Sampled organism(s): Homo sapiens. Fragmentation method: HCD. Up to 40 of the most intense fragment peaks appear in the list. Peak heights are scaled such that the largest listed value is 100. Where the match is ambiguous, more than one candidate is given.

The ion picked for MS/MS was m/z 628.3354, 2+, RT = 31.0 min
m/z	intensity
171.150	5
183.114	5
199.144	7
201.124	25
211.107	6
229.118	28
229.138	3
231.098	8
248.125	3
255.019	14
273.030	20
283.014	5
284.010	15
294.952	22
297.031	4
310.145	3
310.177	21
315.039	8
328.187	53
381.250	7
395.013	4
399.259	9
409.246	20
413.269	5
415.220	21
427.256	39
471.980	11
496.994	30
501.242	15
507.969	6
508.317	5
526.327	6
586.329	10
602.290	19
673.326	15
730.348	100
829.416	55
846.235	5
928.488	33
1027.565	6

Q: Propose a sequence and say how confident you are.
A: EVVVVGATNRPD [confident]

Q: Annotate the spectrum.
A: 171.15 int. VV-CO | 199.14 int. VV | 201.12 a(2) | 211.11 b(2)-H2O | 229.12 b(2) | 231.10 y(2) | 310.18 b(3)-H2O | 328.19 b(3) | 399.26 a(4) | 409.25 b(4)-H2O | 427.26 b(4) | 501.24 y(4) | 508.32 b(5)-H2O | 526.33 b(5) | 602.29 y(5) | 673.33 y(6) | 730.35 y(7) | 829.42 y(8) | 928.49 y(9)

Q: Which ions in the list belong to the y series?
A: y2, y4, y5, y6, y7, y8 and y9.

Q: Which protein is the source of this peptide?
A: ATPase family gene 2 protein homolog B (AFG2B, Q9BVQ7), residues 337 to 348.

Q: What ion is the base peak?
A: Assignment for m/z 730.348: y(7), i.e. the last 7 residues (GATNRPD), charge 1+.

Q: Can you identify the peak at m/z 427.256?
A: At m/z 427.256 the ion is b(4), which denotes the first 4 residues (EVVV), charge 1+.